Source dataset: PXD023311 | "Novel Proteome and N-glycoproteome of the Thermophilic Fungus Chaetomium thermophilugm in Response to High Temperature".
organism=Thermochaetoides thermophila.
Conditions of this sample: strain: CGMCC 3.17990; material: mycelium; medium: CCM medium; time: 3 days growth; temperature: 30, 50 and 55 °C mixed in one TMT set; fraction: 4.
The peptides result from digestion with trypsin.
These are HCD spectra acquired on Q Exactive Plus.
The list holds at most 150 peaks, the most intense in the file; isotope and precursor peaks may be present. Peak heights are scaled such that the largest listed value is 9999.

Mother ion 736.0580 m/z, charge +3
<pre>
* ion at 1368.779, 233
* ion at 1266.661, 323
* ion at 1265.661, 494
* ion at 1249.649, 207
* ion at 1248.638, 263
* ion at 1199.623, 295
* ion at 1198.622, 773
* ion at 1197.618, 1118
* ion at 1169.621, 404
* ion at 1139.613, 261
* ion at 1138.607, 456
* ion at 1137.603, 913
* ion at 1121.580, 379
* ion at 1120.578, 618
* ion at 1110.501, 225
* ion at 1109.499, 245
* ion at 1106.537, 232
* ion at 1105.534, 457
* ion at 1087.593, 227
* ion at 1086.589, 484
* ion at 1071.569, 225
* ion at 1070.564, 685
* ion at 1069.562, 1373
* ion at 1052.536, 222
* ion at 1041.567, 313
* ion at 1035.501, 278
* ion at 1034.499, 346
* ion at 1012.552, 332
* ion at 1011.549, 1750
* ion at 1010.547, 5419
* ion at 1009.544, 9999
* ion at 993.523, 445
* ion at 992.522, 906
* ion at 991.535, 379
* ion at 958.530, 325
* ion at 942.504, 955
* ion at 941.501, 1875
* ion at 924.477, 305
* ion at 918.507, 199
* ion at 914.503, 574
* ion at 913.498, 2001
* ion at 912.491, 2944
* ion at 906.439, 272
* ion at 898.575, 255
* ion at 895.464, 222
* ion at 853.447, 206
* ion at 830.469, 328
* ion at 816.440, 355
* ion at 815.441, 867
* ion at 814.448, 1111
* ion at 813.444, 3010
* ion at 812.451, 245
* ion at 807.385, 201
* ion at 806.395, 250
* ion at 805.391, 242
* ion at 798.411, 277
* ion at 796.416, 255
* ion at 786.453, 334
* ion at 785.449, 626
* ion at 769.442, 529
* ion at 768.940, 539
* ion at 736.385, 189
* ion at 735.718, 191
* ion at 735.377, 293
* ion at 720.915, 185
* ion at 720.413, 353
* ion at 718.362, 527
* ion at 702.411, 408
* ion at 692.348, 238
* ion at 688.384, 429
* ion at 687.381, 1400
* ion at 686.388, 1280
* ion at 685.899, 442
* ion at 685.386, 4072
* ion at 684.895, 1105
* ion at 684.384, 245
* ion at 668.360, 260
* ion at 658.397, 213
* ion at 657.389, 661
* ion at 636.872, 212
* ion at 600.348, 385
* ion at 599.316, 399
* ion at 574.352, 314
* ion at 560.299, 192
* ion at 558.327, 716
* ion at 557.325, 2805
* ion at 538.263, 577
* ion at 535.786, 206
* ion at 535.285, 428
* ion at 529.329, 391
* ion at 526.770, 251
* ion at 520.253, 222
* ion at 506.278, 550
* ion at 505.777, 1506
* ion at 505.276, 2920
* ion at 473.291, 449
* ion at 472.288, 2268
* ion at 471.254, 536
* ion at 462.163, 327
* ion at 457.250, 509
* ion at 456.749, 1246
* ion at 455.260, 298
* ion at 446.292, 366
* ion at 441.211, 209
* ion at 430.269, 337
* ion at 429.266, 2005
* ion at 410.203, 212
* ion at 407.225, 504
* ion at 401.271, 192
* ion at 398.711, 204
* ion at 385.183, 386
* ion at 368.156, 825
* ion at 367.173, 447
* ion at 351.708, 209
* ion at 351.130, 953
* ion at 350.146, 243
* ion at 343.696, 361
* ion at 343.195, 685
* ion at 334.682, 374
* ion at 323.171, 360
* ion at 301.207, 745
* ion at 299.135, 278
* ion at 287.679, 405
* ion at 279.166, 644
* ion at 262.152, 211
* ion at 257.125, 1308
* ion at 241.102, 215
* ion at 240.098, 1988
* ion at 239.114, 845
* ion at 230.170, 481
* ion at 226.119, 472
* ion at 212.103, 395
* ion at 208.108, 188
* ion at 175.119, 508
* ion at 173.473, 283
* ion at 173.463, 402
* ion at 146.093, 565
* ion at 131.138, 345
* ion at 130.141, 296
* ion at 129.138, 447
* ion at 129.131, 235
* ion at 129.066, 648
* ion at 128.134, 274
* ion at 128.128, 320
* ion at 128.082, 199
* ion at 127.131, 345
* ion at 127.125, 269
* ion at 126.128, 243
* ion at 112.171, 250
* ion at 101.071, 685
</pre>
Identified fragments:
mz,ion
175.119,y1 +R
262.152,y2 +S
472.288,y4 +PL
600.348,y5 +Q
687.381,y6 +S
815.441,y7 +Q
912.491,y8 +P
456.749,y8++
1009.544,y9 +P
505.276,y9++
1137.603,y10 +Q
1265.661,y11 +Q
301.207,b1 +[TMT6plex]-A
429.266,b2 +Q
557.325,b3 +Q
685.386,b4 +Q
813.444,b5 +Q
941.501,b6 +Q
1069.562,b7 +Q
1197.618,b8 +Q
455.260,y4-NH3
798.411,y7-NH3
895.464,y8-NH3
991.535,y9-H2O
992.522,y9-NH3
1120.578,y10-NH3
560.299,y10-H2O++
1248.638,y11-NH3
668.360,b4-NH3
796.416,b5-NH3
924.477,b6-NH3
1052.536,b7-NH3
401.271,a2
529.329,a3
657.389,a4
785.449,a5
1041.567,a7
1169.621,a8
226.119,int. QP
257.125,int. QQ
323.171,int. QPP
385.183,int. QQQ
410.203,int. PPQS
441.211,int. PQSQ
538.263,int. PPQSQ
101.071,imm Q
230.170,cleaved tag
126.128,reporter
127.125,reporter
127.131,reporter
128.128,reporter
128.134,reporter
129.131,reporter
129.138,reporter
130.141,reporter
131.138,reporter
430.269,b2 isotope
457.250,y8++ isotope
473.291,y4 isotope
505.777,y9++ isotope
506.278,y9++ 2nd isotope
558.327,b3 isotope
658.397,a4 isotope
686.388,b4 isotope
688.384,y6 isotope
786.453,a5 isotope
814.448,b5 isotope
816.440,y7 isotope
913.498,y8 isotope
914.503,y8 2nd isotope
942.504,b6 isotope
993.523,y9-NH3 isotope
1010.547,y9 isotope
1011.549,y9 2nd isotope
1012.552,y9 3rd isotope
1070.564,b7 isotope
1071.569,b7 2nd isotope
1121.580,y10-NH3 isotope
1138.607,y10 isotope
1139.613,y10 2nd isotope
1198.622,b8 isotope
1199.623,b8 2nd isotope
1249.649,y11-NH3 isotope
1266.661,y11 isotope
Match: [TMT6plex]-AQQQQQQQPPQSQPLSR - confident
Mods: a TMT 6/10/11-plex tag on the N-terminus; Elemental formula: C89[13C]4H153N30[15N]O31; Theoretical neutral mass: 2205.1453 Da; Explained intensity: 75%; Cleavages seen: 15 of 16; Protein: Putative spindle pole body component alp6 protein (CTHT_0063320, G0SED1); Protein positions: 824-840; Protein's organism: Chaetomium thermophilum; Measured neutral mass: 2205.152 Da